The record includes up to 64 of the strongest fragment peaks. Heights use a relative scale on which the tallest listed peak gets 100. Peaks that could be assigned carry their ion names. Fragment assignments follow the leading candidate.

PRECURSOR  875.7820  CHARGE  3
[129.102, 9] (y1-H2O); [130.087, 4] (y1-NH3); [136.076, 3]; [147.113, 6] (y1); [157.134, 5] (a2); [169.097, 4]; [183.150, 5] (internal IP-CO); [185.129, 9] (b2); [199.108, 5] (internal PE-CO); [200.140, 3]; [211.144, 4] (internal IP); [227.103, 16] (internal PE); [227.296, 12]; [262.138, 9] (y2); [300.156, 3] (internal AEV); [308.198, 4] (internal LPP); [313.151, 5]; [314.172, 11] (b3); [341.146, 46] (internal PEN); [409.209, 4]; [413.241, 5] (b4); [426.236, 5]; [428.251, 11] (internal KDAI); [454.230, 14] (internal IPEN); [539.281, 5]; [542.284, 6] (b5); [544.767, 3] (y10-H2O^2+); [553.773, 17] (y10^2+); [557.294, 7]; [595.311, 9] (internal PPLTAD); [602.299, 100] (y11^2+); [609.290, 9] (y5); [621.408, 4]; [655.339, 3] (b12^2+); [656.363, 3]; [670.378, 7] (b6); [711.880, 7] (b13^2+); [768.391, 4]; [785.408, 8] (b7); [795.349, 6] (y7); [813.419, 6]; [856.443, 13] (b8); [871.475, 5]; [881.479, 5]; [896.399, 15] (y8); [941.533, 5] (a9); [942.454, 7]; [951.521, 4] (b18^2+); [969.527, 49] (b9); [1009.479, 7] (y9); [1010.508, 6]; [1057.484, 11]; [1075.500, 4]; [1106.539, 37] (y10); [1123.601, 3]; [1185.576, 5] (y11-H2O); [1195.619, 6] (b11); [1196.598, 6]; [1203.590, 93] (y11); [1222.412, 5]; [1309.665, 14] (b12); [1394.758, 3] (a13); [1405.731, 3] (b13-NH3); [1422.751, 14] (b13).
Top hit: IAEVEKDAIPENLPPLTADFAEDK (99%)
Modified residues: none
Formula: C117H185N27O41
Bonds covered: 19 of 23
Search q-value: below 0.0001
Organism: Bos taurus
Measured neutral mass: 2624.324 Da
Order not shown by the fragments: I1-A2, P10-E11, F20-E22

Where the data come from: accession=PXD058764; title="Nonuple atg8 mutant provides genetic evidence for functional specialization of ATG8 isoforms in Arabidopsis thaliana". The sample originates from Arabidopsis thaliana. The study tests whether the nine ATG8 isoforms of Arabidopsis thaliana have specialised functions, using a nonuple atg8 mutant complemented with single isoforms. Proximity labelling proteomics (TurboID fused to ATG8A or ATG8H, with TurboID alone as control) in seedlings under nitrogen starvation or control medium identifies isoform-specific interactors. Recorded for this sample: strain: Col-0; material: seedlings, 7-day-old; extract: streptavidin pull-down of biotinylated proteins, on-bead trypsin digest. The protease used was trypsin. Spectra from Orbitrap Exploris 480, fragmentation method HCD.